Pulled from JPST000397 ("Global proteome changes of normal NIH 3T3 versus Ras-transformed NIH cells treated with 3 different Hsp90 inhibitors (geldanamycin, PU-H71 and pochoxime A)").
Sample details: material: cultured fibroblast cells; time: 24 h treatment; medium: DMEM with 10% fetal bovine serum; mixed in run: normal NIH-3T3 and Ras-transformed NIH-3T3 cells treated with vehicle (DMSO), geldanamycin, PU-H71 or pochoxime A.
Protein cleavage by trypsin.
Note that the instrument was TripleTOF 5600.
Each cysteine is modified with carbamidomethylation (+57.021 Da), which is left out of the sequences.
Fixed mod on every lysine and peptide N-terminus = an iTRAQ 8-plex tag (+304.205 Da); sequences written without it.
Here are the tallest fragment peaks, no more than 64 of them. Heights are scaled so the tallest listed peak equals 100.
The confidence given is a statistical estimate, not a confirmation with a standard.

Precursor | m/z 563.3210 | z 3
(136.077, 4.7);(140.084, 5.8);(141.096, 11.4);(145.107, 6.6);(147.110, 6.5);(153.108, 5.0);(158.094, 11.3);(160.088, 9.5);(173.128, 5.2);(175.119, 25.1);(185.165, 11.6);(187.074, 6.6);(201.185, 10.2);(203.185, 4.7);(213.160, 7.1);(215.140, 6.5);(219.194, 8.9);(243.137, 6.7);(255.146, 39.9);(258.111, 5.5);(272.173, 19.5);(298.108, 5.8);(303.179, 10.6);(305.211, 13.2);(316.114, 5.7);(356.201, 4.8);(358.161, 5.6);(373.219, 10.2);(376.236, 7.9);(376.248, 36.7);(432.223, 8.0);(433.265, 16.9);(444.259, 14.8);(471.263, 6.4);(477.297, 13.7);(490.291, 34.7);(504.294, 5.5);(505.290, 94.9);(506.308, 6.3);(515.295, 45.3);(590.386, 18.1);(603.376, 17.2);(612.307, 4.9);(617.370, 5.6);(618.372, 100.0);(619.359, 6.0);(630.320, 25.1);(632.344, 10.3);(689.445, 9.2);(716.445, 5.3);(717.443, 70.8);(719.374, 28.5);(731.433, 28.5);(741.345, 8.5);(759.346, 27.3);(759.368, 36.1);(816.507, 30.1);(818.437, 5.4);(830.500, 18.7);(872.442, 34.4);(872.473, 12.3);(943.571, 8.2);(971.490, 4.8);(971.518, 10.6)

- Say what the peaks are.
  158.09 y1-17, 175.12 y1, 185.17 internal LV-28, 213.16 internal LV, 255.15 y2-17, 272.17 y2, 305.21 tag ion, 316.11 internal EDA, 358.16 internal IED, 373.22 y3, 376.25 b1, 444.26 y4, 477.30 a2, 505.29 b2, 515.30 y5, 590.39 a3, 612.31 y6-18, 618.37 b3, 630.32 y6, 689.45 a4, 717.44 b4, 741.35 y7-18, 759.37 y7, 816.51 b5, 872.44 y8, 971.52 y9

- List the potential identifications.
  {"AELVVIEDAATPR": "99%"}

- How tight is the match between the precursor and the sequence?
  m/z (calc) = 563.3226; error = -2.8 ppm.

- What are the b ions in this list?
  b1, b2, b3, b4 and b5.

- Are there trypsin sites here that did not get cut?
  None present.

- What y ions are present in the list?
  y1, y2, y3, y4, y5, y6, y7, y8 and y9.